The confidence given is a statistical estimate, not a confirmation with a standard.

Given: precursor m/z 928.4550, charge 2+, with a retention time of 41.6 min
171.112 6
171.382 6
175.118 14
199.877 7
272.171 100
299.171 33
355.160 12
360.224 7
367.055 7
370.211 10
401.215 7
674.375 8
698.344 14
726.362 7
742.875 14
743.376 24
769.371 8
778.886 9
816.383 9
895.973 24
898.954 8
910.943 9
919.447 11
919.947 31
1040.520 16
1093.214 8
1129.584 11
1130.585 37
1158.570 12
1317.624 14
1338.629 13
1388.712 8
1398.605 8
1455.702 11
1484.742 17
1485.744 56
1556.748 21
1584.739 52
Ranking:
* SLYHSVEWRPAEEPR | 90%
PTMs: none; Calculated mass: 1854.9013 Da; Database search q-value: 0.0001; Protein: Procollagen galactosyltransferase 1 (COLGALT1, Q8NBJ5)
Assignments:
171.112 6 unknown
171.382 6 unknown
175.118 14 y1
199.877 7 unknown
272.171 100 y2
299.171 33 unknown
355.160 12 unknown
360.224 7 unknown
367.055 7 unknown
370.211 10 unknown
401.215 7 y3
674.375 8 unknown
698.344 14 y6
726.362 7 unknown
742.875 14 unknown
743.376 24 unknown
769.371 8 unknown
778.886 9 unknown
816.383 9 b7
895.973 24 unknown
898.954 8 unknown
910.943 9 unknown
919.447 11 parent-H2O²⁺
919.947 31 parent-NH3²⁺
1040.520 16 y8
1093.214 8 unknown
1129.584 11 unknown
1130.585 37 unknown
1158.570 12 b9
1317.624 14 unknown
1338.629 13 y11-NH3
1388.712 8 unknown
1398.605 8 unknown
1455.702 11 b12
1484.742 17 unknown
1485.744 56 unknown
1556.748 21 a13
1584.739 52 b13

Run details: Material from Homo sapiens was analysed. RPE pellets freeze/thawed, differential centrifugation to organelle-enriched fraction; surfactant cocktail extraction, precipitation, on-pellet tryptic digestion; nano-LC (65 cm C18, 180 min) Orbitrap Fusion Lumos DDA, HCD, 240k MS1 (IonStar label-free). Sample details: material: retinal pigment epithelium, organelle-enriched fraction; clinical group: no AMD (Minnesota Grading System stage 1). The proteins had been digested by trypsin. Note that the instrument was Orbitrap Fusion Lumos.